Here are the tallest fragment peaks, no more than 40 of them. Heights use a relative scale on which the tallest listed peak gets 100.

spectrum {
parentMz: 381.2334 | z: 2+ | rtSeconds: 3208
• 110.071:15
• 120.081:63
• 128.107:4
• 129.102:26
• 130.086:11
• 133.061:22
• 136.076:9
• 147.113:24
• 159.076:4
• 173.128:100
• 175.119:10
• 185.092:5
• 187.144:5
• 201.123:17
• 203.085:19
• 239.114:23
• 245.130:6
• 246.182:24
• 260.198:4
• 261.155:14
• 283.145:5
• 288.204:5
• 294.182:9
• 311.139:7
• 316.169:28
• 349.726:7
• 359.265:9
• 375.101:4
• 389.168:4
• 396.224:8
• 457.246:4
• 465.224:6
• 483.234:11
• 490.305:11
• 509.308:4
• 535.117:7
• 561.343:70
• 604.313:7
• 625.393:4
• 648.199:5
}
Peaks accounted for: 129.102: y1-H2O; 130.086: y1-NH3; 147.113: y1; 173.128: a2; 201.123: b2; 203.085: AM internal; 245.130: MI internal; 246.182: y2; 316.169: LAM internal; 359.265: y3; 490.305: y4; 561.343: y5
Candidate sequences:
1) SLAMIVK (confidence 98%)
PTMs: none | Elemental formula: C34H64N8O9S | Monoisotopic mass: 760.4517 Da | Error: +0.7 ppm | Bonds covered: 5 of 6 | Order taken from the database: S1-L2

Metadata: Protease for the digest: trypsin. The mass spectrometer used for acquisition was Orbitrap Exploris 480.